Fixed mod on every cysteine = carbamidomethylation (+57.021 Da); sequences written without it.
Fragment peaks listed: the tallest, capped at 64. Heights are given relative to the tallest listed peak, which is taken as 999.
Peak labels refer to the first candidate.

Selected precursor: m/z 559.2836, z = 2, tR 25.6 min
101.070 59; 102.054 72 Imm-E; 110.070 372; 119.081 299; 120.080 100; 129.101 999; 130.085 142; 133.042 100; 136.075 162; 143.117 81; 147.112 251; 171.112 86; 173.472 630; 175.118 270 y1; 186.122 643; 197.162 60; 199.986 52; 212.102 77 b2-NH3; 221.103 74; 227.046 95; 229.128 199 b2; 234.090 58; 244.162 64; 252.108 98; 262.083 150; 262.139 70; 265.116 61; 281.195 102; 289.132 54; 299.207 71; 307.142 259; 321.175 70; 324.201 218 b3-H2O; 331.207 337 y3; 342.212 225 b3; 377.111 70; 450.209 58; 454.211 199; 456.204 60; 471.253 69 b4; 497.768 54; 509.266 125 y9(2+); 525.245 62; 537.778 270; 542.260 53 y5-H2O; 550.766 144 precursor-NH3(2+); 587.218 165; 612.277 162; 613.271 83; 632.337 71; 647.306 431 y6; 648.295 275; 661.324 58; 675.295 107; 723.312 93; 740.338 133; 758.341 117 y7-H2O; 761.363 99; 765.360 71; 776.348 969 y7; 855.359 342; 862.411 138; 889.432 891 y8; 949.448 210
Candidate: [Carbamyl]-GKLESNDGVR [very likely]
Modifications: carbamylation on the N-terminus
Elemental formula: C44H76N16O18
Mass error: +0.3 ppm
Cleavages seen: 6 of 9
Measured neutral mass: 1116.553 Da
Order not fixed by the main ion series: S5-D7, G8-V9

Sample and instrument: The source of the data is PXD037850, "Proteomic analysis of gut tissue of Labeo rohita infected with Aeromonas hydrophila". The sample comes from Labeo rohita. Conditions of this sample: material: intestine tissue; treatment: vehicle (PBS injection); time: 48 hours post infection. Protein digestion was performed with trypsin. Spectra from Orbitrap Fusion, fragmentation method HCD.